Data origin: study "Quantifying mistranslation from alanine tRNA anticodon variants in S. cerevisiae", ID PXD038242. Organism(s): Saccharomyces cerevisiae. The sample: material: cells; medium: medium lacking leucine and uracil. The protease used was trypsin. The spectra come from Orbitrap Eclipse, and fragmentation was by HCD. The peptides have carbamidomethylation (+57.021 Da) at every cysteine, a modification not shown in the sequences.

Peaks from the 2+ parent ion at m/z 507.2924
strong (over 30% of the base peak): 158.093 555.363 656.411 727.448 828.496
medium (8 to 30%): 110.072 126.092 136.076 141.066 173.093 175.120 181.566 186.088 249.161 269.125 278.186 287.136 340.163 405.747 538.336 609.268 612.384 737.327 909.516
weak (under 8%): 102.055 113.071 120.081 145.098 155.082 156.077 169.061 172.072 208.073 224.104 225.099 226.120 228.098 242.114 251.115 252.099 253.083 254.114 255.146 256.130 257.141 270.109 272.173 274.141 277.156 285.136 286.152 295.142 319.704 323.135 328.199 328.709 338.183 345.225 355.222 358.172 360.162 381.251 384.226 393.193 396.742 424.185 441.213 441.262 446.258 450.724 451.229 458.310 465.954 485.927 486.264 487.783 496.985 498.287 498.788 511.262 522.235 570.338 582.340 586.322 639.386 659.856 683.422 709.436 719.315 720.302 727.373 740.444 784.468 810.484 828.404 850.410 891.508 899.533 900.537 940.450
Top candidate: NATATPIK(ac)R (confidence 99%)
Modified residues: acetylation on K8 | Formula: C43H76N14O14 | Intensity explained: 67% | Bonds covered: 8 of 8 | Protein's organism: Saccharomyces cerevisiae | Observed mass: 1012.570 Da | Residues whose order the peaks leave open: none
Peak identities:
* 126.092 = Imm-K(ac)-NH3
* 145.098 = internal AT-CO
* 155.082 = internal AT-H2O
* 158.093 = a2
* 169.061 = b2-NH3
* 173.093 = internal AT
* 175.120 = y1
* 186.088 = b2
* 256.130 = internal TAT-H2O
* 269.125 = b3-H2O
* 270.109 = b3-NH3
* 274.141 = internal TAT
* 278.186 = y4^2+
* 287.136 = b3
* 319.704 = y5-H2O^2+
* 328.199 = y2-NH3
* 328.709 = y5^2+
* 340.163 = b4-H2O
* 345.225 = y2
* 355.222 = y6-H2O^2+
* 358.172 = b4
* 381.251 = internal PIK(ac)
* 405.747 = y7-H2O^2+
* 441.213 = b5-H2O
* 441.262 = y8-H2O^2+
* 458.310 = y3
* 498.287 = precursor-H2O^2+
* 498.788 = precursor-H2O^2+ isotope
* 538.336 = y4-NH3
* 555.363 = y4
* 639.386 = y5-NH3
* 656.411 = y5
* 709.436 = y6-H2O
* 727.448 = y6
* 810.484 = y7-H2O
* 828.496 = y7
* 899.533 = y8
* 900.537 = y8 isotope